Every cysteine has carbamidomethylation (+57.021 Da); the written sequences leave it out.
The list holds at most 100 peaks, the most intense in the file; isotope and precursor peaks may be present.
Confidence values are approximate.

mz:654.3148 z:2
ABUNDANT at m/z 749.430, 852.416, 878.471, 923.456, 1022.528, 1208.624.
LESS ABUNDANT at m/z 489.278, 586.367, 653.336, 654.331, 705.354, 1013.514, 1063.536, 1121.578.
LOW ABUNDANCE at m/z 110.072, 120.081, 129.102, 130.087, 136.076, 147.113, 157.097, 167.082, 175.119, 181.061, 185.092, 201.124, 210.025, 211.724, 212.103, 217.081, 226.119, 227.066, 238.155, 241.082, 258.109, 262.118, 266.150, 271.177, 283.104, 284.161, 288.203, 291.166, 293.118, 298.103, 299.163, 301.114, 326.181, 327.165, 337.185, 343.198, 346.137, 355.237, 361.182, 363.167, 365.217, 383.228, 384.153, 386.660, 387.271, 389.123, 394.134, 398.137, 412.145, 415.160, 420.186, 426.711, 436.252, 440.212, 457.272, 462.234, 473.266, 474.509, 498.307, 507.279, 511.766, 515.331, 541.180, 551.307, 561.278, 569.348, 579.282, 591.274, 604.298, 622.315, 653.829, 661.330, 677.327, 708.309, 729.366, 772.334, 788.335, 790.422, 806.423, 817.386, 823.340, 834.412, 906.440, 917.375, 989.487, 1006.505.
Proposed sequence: EDGQEYAQVIR (99%)
PTMs: none
Molecular formula: C55H86N16O21
Calculated monoisotopic mass: 1306.6153 Da
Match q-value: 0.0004
Fragment assignments: y7 878.47, y6 749.43, y5 586.37, y4 515.33, y1 175.12, int YAQV 462.23, y3 387.27, immonium Y 136.08, b4-H2O 412.15, int DGQ 301.11, b2-H2O 227.07, y2 288.20, int YAQ 363.17, y4-NH3 498.31, y2-NH3 271.18, a2 217.08

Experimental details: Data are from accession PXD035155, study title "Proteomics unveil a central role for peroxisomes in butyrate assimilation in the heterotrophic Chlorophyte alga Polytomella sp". This one is from Polytomella sp. SAG 198.80. Sample conditions: strain: SAG 198.80; material: cells; medium: HBP medium with butyrate (1 gC/L); time: exponential growth phase. Protease: trypsin. Instrument used: Q Exactive HF.